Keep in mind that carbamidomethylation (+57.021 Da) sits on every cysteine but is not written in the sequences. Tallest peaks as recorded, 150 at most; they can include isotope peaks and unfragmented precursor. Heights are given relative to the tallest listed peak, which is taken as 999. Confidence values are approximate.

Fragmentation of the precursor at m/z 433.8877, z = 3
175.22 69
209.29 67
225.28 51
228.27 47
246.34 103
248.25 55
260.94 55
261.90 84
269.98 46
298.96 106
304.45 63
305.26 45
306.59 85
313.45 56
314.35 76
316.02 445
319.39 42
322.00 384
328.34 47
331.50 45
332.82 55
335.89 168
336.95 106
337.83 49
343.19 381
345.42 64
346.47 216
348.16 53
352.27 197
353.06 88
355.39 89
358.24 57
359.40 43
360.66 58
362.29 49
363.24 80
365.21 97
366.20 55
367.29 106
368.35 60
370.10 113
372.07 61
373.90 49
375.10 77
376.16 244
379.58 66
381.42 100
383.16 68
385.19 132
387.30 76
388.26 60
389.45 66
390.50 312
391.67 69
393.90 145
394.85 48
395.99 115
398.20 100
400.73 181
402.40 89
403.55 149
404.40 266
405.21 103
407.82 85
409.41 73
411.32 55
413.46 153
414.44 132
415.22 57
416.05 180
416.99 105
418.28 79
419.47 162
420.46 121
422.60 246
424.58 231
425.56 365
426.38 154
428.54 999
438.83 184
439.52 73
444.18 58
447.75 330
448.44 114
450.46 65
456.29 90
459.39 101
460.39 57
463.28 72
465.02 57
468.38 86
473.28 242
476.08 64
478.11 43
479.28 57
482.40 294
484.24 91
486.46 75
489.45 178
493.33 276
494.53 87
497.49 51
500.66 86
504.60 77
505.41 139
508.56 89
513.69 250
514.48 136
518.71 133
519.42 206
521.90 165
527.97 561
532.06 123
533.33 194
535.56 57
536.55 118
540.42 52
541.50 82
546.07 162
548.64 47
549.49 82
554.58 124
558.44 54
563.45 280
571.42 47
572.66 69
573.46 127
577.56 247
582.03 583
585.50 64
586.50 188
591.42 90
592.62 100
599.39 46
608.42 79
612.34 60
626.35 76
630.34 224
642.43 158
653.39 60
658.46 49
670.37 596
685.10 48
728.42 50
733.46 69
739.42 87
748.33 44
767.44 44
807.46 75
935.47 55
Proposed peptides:
1) HARPAHHSCVK (99%)
PTMs: only the fixed ones
Calculated monoisotopic mass: 1298.6415 Da
Backbone bonds with an ion: 8 of 10
Precursor neutral mass: 1298.641 Da
Peaks accounted for: 246.34 (y2); 316.02 (y5^2); 335.89 (b6^2); 365.21 (b3); 404.40 (b7^2); 447.75 (b8^2); 468.38 (y8^2); 493.33 (y4); 494.53 (y4 13C); 527.97 (b9^2); 533.33 (b5); 577.56 (b10^2); 582.03 (y10^2); 630.34 (y5); 670.37 (b6); 767.44 (y6); 807.46 (b7); 935.47 (y8)

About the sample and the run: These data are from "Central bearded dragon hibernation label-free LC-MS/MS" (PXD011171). The sample was sourced from Pogona vitticeps. Protein digestion was performed with trypsin. The instrument used was Orbitrap Fusion Lumos. MS2 resolution: low (0.5 m/z tolerance).